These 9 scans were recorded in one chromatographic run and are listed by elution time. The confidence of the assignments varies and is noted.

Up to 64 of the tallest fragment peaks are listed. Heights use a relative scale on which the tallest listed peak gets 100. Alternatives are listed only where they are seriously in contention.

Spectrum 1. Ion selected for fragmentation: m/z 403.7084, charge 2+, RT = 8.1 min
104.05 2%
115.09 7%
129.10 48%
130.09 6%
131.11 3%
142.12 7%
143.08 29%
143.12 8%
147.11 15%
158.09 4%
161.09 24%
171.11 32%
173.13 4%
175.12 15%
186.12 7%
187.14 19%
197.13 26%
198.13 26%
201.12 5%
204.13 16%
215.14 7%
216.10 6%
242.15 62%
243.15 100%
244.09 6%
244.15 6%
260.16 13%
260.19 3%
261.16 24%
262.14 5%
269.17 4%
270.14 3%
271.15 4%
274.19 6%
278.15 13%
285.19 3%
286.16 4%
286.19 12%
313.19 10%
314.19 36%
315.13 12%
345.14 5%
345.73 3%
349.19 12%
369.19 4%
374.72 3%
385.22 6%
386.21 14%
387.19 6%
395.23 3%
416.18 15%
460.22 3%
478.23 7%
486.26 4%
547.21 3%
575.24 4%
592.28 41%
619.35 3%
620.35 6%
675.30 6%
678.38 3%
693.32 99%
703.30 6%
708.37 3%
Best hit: ITNEAMK (confident, 98%)
Interpreted peaks: 104.05 imm. M, 129.10 y1-H2O, 130.09 y1-NH3, 147.11 y1, 187.14 a2, 197.13 b2-H2O, 215.14 b2, 278.15 y2, 315.13 internal NEA, 349.19 y3, 416.18 internal TNEA, 460.22 y4-H2O, 478.23 y4, 592.28 y5, 693.32 y6

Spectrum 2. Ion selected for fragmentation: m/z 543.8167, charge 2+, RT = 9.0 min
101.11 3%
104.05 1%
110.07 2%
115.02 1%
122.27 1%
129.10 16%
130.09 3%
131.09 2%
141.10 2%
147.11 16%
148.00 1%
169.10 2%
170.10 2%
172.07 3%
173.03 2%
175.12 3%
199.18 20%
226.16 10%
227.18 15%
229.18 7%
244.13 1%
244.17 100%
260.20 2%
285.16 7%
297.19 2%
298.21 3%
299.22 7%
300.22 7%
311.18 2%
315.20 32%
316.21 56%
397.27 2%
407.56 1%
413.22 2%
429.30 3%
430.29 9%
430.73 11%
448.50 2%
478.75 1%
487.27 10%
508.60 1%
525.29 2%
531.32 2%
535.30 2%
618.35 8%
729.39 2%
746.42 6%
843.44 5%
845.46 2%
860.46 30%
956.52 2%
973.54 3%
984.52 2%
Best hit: IINQSIRDK (confident, 98%)
Interpreted peaks: 101.11 imm. K, 129.10 y1-H2O, 130.09 y1-NH3, 147.11 y1, 199.18 a2, 244.13 y2-H2O, 430.73 y7 2+, 487.27 y8 2+, 531.32 y4, 535.30 p-NH3 2+, 618.35 y5, 729.39 y6-NH3, 746.42 y6, 843.44 y7-NH3, 860.46 y7, 956.52 y8-NH3, 973.54 y8

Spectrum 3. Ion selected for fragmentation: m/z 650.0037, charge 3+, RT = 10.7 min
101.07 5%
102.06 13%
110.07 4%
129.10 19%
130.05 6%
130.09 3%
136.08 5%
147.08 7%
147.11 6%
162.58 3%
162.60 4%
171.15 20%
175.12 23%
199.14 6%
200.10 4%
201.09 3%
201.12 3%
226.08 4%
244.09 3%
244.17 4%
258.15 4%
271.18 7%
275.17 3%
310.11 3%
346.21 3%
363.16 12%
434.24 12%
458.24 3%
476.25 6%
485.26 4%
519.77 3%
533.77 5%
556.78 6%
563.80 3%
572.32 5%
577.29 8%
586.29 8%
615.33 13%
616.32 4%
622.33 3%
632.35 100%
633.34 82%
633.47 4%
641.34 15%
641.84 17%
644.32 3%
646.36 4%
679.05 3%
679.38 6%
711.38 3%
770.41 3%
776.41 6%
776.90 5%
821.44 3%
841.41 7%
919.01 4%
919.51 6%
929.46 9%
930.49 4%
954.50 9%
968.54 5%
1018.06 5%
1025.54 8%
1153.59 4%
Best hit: unknown

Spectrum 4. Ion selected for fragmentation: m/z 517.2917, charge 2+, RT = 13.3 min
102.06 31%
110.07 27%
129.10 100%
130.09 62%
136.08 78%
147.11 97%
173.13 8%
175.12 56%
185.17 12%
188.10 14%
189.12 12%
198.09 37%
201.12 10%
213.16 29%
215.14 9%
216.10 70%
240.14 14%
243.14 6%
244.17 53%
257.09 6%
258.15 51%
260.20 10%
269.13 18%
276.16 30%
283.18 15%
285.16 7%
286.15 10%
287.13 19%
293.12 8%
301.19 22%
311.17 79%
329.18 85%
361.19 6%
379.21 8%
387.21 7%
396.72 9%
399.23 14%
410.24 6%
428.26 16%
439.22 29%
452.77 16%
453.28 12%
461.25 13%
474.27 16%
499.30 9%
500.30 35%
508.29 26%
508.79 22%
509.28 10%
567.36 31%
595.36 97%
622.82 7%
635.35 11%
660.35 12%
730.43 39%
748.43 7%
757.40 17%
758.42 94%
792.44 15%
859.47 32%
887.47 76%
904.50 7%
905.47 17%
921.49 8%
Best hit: ERLPVYEK (fairly confident, 90%)
Interpreted peaks: 102.06 a1, 129.10 y1-H2O, 130.09 y1-NH3, 136.08 imm. Y, 147.11 y1, 240.14 b4-NH3 2+, 258.15 y2-H2O, 269.13 b2-NH3, 276.16 y2, 286.15 b2, 293.12 internal YE, 399.23 b3, 439.22 y3, 452.77 y7 2+, 567.36 a5, 595.36 b5, 635.35 y5, 730.43 a6, 748.43 y6, 758.42 b6, 859.47 a7, 887.47 b7

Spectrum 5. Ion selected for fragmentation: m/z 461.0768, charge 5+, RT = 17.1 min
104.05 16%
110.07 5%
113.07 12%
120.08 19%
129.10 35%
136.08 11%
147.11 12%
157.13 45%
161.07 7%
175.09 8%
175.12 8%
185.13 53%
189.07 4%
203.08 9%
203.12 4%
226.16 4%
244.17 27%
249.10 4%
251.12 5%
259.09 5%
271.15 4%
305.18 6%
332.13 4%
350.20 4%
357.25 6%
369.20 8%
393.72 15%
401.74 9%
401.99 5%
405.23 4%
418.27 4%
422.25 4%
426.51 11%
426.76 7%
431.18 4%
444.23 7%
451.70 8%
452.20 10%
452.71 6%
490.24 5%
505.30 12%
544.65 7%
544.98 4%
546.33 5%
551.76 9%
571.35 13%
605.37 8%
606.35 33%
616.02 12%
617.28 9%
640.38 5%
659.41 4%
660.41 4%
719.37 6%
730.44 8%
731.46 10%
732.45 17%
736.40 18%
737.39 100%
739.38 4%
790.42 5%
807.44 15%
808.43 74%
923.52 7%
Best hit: LKNNGIKPIHKPQYVDVLPK (fairly confident, 90%)
Interpreted peaks: 110.07 imm. H, 129.10 y1-H2O, 136.08 imm. Y, 147.11 y1, 226.16 y2-H2O, 244.17 y2, 357.25 y3, 544.65 b14 3+, 571.35 y5, 616.02 b16 3+, 640.38 b6, 923.52 b16 2+
Probably co-isolated: IAMTSITGK [z=2] - 185.13 b2, 305.18 y3, 418.27 y4, 505.30 y5, 606.35 y6, 737.39 y7, 808.43 y8

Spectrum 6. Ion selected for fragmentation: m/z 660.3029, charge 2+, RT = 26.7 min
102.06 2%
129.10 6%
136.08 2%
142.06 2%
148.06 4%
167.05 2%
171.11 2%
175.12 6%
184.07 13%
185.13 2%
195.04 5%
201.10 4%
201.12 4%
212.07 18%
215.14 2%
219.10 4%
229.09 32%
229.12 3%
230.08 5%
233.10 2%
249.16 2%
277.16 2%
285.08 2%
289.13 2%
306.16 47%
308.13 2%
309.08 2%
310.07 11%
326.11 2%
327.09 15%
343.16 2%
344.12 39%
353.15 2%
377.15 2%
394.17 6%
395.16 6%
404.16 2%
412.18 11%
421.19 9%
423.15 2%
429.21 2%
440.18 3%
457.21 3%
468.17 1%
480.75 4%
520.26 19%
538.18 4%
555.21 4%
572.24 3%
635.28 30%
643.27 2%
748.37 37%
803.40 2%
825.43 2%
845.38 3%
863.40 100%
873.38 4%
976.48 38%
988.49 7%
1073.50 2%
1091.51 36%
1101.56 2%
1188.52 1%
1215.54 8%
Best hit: NNDIDLDVDMR (confident, 99%)
Interpreted peaks: 175.12 y1, 201.10 a2, 201.12 internal DI-CO, 212.07 b2-NH3, 229.09 b2, 229.12 internal DI, 230.08 internal ND, 289.13 y2-NH3, 306.16 y2, 326.11 b3-H2O, 327.09 b3-NH3, 343.16 internal NDI, 344.12 b3, 404.16 y3-NH3, 421.19 y3, 429.21 a4, 440.18 b4-NH3, 457.21 b4, 520.26 y4, 555.21 b5-NH3, 635.28 y5, 748.37 y6, 845.38 y7-H2O, 863.40 y7, 976.48 y8, 1073.50 y9-H2O, 1091.51 y9, 1188.52 y10-NH3

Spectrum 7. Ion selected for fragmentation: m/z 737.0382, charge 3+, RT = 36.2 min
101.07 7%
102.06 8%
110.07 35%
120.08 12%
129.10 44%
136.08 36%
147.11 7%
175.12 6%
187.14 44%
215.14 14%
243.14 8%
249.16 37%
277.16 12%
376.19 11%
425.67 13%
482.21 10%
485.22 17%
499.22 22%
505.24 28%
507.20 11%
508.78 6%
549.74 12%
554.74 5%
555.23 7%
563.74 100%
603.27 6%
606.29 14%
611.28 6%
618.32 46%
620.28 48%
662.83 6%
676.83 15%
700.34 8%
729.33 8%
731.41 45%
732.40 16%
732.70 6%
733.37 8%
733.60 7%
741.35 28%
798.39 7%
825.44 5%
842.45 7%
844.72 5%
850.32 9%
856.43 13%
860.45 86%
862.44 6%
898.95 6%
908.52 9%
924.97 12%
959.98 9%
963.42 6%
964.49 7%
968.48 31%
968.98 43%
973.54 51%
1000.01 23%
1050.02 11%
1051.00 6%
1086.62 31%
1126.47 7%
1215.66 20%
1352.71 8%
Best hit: no reliable match

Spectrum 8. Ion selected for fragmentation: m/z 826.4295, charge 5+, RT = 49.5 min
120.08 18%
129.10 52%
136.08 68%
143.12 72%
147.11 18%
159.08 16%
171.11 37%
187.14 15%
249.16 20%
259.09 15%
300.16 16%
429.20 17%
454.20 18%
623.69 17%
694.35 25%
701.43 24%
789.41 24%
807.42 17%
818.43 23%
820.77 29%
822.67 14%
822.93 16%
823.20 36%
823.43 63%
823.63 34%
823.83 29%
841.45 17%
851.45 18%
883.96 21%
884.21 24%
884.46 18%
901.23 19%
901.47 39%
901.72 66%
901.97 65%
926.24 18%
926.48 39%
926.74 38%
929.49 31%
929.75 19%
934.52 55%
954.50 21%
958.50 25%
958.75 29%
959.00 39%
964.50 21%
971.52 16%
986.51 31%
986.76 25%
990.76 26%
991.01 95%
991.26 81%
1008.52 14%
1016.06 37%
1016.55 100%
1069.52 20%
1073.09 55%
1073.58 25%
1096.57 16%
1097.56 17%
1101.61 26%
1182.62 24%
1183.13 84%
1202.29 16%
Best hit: none found

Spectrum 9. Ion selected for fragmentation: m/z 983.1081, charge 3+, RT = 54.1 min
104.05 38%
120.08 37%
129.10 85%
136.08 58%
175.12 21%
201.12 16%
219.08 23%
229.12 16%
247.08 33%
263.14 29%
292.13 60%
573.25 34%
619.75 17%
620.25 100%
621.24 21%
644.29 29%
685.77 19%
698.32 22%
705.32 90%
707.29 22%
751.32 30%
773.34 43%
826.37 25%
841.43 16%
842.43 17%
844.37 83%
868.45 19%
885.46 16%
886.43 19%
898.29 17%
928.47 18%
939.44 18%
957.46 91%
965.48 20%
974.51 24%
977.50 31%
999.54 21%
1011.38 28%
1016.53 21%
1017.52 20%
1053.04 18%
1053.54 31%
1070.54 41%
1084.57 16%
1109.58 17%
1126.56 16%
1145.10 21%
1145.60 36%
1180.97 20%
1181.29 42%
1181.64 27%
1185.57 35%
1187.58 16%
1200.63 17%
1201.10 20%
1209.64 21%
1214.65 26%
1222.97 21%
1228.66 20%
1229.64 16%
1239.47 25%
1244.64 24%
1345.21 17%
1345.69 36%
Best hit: no confident match

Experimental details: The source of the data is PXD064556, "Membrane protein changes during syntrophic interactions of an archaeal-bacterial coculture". The study covers Nitratidesulfovibrio vulgaris str. Hildenborough and Methanococcus maripaludis S2. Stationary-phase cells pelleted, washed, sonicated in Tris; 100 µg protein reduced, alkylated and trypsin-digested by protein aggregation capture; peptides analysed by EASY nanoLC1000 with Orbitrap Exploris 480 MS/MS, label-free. Digested with trypsin. Which instrument and fragmentation? Orbitrap Exploris 480 and HCD.